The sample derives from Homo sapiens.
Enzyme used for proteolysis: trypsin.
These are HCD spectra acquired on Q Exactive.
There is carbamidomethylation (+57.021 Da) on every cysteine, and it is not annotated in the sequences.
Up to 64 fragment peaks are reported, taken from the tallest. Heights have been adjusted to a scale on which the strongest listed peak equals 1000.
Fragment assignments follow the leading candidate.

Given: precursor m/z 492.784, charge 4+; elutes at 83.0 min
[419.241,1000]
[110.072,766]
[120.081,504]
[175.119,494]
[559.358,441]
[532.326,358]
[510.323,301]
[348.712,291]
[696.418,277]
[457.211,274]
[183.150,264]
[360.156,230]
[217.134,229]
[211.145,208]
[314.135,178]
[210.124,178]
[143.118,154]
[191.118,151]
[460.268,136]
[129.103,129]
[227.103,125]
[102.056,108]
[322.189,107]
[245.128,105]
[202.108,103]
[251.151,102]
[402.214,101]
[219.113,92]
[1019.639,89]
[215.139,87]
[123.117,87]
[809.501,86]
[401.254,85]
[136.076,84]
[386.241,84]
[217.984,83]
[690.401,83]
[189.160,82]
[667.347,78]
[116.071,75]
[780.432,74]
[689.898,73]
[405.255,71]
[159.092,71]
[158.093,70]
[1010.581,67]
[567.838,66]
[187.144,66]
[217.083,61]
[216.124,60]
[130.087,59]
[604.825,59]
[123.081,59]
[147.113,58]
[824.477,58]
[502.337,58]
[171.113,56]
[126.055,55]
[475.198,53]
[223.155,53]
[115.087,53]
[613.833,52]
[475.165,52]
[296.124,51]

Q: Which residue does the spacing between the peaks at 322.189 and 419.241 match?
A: For a gap of 97.052, the match is proline (P), with residue mass 97.053.

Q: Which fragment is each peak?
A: 102.056: immonium E, 110.072: immonium H, 120.081: immonium F, 158.093: y1-NH3, 175.119: y1, 183.150: int PI-CO, 191.118: a2, 210.124: y3++, 211.145: int PI, 217.083: int SE, 217.134: int PF-CO, 219.113: b2, 223.155: int IH-CO, 227.103: int EP, 245.128: int PF, 251.151: int IH, 296.124: int SEP-H2O, 314.135: int SEP, 322.189: y2, 402.214: y3-NH3, 419.241: y3, 532.326: y4, 604.825: b10-H2O++, 613.833: b10++, 824.477: b6, 1010.581: b8

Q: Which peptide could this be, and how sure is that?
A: FAK(+114.04)IHISVSEPIIPFR 99%

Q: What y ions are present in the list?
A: y1, y2, y3 and y4.

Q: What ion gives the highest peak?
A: At m/z 419.241: y3, corresponding to the last 3 residues (PFR), charge 1+.

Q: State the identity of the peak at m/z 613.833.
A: The m/z 613.833 peak is b10++, meaning the first 10 residues (FAKIHISVSE), charge 2+.

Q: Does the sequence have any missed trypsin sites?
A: There are none.